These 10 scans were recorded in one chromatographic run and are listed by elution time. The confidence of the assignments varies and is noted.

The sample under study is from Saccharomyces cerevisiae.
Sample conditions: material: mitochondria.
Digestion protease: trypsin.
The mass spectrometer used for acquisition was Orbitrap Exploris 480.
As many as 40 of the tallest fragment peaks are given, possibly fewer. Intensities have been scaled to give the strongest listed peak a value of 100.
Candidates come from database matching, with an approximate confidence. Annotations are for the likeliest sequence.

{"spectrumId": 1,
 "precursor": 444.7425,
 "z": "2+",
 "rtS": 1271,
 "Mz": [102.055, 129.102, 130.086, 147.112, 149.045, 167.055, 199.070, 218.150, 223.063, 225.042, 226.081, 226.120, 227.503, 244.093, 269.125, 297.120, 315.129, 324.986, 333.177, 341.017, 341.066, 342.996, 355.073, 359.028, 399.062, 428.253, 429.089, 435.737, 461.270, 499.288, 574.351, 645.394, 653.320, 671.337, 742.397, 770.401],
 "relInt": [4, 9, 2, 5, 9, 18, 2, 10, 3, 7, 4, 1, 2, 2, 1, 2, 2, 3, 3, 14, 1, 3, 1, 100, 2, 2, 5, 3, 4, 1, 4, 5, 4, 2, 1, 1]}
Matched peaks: 218.15: y2+ | 129.10: y1-H2O+ | 147.11: y1+ | 645.39: y6+ | 653.32: b6-H2O+ | 102.06: a1+ | 226.08: b2-H2O+ | 461.27: y4+ | 574.35: y5+ | 435.74: precursor-H2O++ | 333.18: y3+ | 297.12: b3-H2O+ | 130.09: y1-NH3+ | 671.34: b6+ | 315.13: b3+ | 244.09: b2+ | 428.25: int ALKD | 742.40: y7-NH3+
Peptide call: ENALKDAK
Estimated confidence: firm
PTMs: none | Theoretical neutral mass: 887.4712 Da | Share of listed intensity explained: 29%

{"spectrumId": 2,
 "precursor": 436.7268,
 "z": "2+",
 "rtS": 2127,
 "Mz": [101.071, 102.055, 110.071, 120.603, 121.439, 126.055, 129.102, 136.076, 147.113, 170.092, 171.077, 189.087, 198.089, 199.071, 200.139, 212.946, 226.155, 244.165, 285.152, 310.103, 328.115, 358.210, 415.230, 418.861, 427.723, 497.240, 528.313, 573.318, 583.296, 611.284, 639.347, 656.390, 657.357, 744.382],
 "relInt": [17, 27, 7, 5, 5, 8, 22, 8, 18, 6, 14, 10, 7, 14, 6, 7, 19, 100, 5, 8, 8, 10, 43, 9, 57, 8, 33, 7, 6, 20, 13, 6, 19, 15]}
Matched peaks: 244.17: y2+ | 427.72: precursor-H2O++ | 415.23: y4+ | 528.31: y5+ | 102.06: imm. E | 129.10: y1-H2O+ | 657.36: y6+ | 226.16: y2-H2O+ | 147.11: y1+ | 101.07: a1+ | 744.38: y7+ | 199.07: b2-NH3+ | 639.35: y6-H2O+ | 358.21: y3+ | 328.12: b3-NH3+ | 497.24: b5-H2O+ | 198.09: b2-H2O+
Peptide call: QSELGNPK
Estimated confidence: firm
PTMs: none | Theoretical neutral mass: 871.4399 Da | Share of listed intensity explained: 76%

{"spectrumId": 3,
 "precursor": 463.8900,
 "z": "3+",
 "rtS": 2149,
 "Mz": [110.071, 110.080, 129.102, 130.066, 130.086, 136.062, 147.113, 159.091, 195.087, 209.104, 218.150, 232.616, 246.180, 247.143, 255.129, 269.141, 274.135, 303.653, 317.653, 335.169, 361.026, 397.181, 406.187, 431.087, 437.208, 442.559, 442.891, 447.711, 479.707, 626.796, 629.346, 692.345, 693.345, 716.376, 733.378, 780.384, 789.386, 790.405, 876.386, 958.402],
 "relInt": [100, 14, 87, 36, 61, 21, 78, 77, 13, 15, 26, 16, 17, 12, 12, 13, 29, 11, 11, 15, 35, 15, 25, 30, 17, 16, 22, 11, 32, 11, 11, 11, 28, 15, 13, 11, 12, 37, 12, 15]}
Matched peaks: 110.07: imm. H | 129.10: y1-H2O+ | 147.11: y1+ | 159.09: imm. W | 130.09: y1-NH3+ | 479.71: b8++ | 693.35: y5+ | 406.19: b7++ | 442.89: precursor-CH4SO+++ 13C | 246.18: y2+ | 442.56: precursor-CH4SO+++ | 397.18: b7-H2O++ | 209.10: b2+ | 716.38: y6-CH4SO+ | 958.40: b8+ | 255.13: b4++ | 626.80: y10++ | 780.38: y6+
Peptide call: HAK(+57.02)DTSNM(+15.99)WVK
Estimated confidence: fair

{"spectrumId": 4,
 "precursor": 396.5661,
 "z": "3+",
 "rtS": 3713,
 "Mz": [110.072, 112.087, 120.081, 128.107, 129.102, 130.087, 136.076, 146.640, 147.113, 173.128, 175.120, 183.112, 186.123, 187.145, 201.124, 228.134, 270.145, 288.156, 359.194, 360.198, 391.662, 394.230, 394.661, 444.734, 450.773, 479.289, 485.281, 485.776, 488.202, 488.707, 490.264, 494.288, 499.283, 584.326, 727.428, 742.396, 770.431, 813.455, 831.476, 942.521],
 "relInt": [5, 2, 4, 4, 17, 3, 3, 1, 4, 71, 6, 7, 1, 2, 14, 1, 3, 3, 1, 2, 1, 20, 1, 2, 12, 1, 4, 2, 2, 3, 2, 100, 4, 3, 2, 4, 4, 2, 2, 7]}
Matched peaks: 494.29: y10++ | 173.13: a2+ | 394.23: y8++ | 201.12: b2+ | 450.77: y9++ | 183.11: b2-H2O+ | 770.43: y8-NH3+ | 485.28: y10-H2O++ | 584.33: y6-NH3+ | 270.15: b3-H2O+ | 288.16: b3+ | 360.20: y4+ | 485.78: y10-NH3++
Peptide call: SISISVAR(+14.02)GGGR(+14.02)
Estimated confidence: tentative

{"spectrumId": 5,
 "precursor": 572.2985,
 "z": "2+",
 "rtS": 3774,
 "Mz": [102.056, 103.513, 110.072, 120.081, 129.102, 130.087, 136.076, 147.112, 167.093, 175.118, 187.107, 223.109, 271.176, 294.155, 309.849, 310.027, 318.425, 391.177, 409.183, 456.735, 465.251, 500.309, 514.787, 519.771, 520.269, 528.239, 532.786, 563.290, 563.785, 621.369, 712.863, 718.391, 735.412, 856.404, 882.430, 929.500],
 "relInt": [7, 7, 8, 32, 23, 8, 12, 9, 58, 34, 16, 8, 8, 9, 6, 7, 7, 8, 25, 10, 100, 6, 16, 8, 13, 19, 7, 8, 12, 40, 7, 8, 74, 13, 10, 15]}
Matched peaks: 465.25: y7++ | 735.41: y6+ | 621.37: y5+ | 175.12: y1+ | 409.18: b3+ | 187.11: a2+ | 514.79: y8++ | 929.50: y7+ | 856.40: b7+ | 136.08: imm. Y | 563.79: precursor-NH3++ | 456.74: y7-NH3++ | 294.16: int VH(+57.02) | 391.18: b3-H2O+ | 271.18: y2-NH3+ | 563.29: precursor-H2O++ | 718.39: y6-NH3+ | 110.07: imm. H
Peptide call: DVH(+57.02)NGYILR
Estimated confidence: fair

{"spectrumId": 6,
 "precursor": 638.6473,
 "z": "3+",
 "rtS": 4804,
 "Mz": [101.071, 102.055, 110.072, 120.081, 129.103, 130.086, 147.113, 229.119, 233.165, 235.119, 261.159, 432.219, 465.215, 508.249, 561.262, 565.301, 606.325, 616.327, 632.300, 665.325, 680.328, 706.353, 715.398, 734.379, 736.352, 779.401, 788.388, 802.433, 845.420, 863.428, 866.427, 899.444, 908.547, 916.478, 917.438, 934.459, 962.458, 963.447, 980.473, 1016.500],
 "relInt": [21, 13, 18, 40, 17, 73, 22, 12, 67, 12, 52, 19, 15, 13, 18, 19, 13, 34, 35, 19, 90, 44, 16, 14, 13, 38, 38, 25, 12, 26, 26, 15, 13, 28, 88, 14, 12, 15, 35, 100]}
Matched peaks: none
Peptide call: none found

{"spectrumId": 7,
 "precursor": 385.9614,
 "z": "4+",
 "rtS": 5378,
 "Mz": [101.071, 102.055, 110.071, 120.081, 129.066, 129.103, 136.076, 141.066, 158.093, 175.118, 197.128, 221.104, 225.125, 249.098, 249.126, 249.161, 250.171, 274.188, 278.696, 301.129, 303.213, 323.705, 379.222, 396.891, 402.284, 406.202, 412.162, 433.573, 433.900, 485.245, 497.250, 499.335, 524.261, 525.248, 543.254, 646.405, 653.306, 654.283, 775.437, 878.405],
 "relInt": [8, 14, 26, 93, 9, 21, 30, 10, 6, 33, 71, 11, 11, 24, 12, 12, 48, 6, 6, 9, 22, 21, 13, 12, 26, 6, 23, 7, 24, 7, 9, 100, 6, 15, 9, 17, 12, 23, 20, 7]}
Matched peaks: 499.34: y4+ | 120.08: imm. F | 197.13: a2+ | 250.17: y4++ | 175.12: y1+ | 136.08: imm. Y | 110.07: imm. H | 402.28: y3+ | 303.21: y2+ | 323.71: y5++ | 775.44: y6+ | 646.41: y5+ | 102.06: imm. E | 379.22: y6-H2O++ | 396.89: y9+++ | 653.31: b5+ | 225.13: b2+ | 543.25: int HYIE | 301.13: int HY | 101.07: imm. Q | 878.41: b7-NH3+ | 158.09: y1-NH3+
Peptide call: (-18.01)-ELQHYIEFPVKR
Estimated confidence: fair

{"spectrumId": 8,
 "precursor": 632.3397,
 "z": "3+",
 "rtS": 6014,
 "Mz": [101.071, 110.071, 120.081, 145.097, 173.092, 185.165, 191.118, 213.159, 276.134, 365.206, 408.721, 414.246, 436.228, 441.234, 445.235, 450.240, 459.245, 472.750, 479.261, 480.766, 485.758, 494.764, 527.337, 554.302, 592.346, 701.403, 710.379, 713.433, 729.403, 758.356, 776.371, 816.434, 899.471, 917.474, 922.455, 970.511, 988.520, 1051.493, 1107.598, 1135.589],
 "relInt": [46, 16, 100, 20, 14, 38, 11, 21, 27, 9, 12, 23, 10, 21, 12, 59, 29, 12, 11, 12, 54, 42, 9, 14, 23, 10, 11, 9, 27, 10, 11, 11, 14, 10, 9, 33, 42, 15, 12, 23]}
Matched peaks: 120.08: imm. F | 414.25: y4+ | 145.10: a2+ | 110.07: imm. H | 173.09: b2+ | 816.43: b15-H2O++ | 710.38: y13++ | 527.34: y5+ | 713.43: y7+
Peptide call: TAFK(+27.99)PHELTESVLPAAR
Estimated confidence: speculative
Not ruled out: TAFKPHELT(+27.99)ESVLPAAR, speculative
The site of the modification is ambiguous.

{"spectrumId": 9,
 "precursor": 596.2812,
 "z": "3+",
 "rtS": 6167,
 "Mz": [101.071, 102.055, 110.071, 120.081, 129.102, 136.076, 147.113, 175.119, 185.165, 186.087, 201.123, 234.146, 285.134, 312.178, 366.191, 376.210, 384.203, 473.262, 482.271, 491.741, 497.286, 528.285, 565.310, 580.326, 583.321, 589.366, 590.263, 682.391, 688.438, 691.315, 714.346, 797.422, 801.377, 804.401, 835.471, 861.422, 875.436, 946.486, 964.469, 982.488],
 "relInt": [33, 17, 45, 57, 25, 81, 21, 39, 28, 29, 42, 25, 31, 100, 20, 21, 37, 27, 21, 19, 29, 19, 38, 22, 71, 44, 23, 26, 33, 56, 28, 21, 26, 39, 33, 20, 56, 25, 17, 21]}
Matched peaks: 120.08: imm. F | 110.07: imm. H | 384.20: b3+ | 285.13: b2+ | 497.29: b4+ | 714.35: y6+ | 801.38: y7+ | 129.10: y1-H2O+ | 234.15: y2+ | 580.33: b5-H2O+ | 147.11: y1+ | 366.19: b3-H2O+ | 528.29: y4+ | 102.06: imm. E
Peptide call: HFVITTN(+0.98)GDSGEFFSK
Estimated confidence: good
PTMs: deamidation on N7 | Theoretical neutral mass: 1785.8210 Da | Share of listed intensity explained: 29%

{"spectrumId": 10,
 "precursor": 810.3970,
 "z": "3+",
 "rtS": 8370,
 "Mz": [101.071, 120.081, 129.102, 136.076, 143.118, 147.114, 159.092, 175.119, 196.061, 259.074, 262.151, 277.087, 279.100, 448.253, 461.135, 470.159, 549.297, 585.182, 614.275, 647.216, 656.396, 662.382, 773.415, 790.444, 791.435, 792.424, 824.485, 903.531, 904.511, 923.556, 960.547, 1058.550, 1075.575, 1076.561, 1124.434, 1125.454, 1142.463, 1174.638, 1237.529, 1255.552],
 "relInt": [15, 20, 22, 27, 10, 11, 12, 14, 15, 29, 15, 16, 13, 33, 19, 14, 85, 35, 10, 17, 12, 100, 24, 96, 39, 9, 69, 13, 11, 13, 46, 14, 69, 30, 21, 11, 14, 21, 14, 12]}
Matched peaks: 662.38: y6+ | 790.44: y7+ | 549.30: y5+ | 1075.58: y10+ | 960.55: y9+ | 448.25: y4+ | 259.07: b2-H2O+ | 773.42: y7-NH3+ | 1174.64: y11+ | 1124.43: b9-H2O+ | 120.08: imm. F | 461.14: b4-H2O+ | 647.22: b5-H2O+ | 277.09: b2+ | 262.15: y2+ | 101.07: imm. Q | 1237.53: b10-H2O+ | 1058.55: y10-NH3+ | 1142.46: b9+ | 175.12: y1+ | 903.53: y8+ | 1255.55: b10+ | 159.09: imm. W
Peptide call: EM(+15.99)SDWFKDSLVN(+0.98)GLQLTSVSR
Estimated confidence: firm
PTMs: oxidation on M2 and deamidation on N12 | Theoretical neutral mass: 2428.1580 Da | Share of listed intensity explained: 67%